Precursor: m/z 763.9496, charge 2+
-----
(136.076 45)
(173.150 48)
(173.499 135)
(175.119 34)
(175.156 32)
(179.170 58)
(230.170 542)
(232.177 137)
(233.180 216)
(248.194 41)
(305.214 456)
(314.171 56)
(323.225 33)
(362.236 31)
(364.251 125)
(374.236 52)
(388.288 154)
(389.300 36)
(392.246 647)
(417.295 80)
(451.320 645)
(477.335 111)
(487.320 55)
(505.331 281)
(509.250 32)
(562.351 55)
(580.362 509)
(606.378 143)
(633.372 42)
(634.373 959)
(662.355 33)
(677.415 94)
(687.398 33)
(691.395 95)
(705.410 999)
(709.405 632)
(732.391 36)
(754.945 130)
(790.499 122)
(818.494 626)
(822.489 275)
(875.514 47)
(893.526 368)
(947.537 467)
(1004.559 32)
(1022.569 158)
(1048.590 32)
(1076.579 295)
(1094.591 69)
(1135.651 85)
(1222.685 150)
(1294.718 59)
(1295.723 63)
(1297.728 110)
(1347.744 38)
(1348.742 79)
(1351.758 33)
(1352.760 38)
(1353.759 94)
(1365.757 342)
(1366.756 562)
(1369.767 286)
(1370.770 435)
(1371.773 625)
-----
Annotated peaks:
  451.320 y1
  580.362 y2
  709.405 y3
  822.489 y4
  893.526 y5
  1022.569 y6
  1135.651 y7
  392.246 b1
  505.331 b2
  634.373 b3
  705.410 b4
  818.494 b5
  947.537 b6
  1076.579 b7
  562.351 y2-H2O
  691.395 y3-H2O
  875.514 y5-H2O
  1004.559 y6-H2O
  487.320 b2-H2O
  687.398 b4-H2O
  364.251 a1
  477.335 a2
  606.378 a3
  677.415 a4
  790.499 a5
  1048.590 a7
  754.945 precursor-H2O²⁺
  314.171 internal LEA
  305.214 whole tag
Call: (+304.21)-SLEAIEEK(+304.21)
Confidence: high
Molecular formula: C55[13C]14H117N11[15N]4O22; Monoisotopic mass: 1525.8849 Da; Explained intensity: 64%; Bond coverage: 7 of 7; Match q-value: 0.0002; Organism: Rattus norvegicus; Precursor neutral mass: 1525.885 Da; Stretches of unproven order: none

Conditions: The sample is from Rattus norvegicus. Sample conditions: material: whole brain. Digestion enzyme: trypsin. Peptides were fragmented with HCD and the spectra were recorded on Orbitrap Fusion.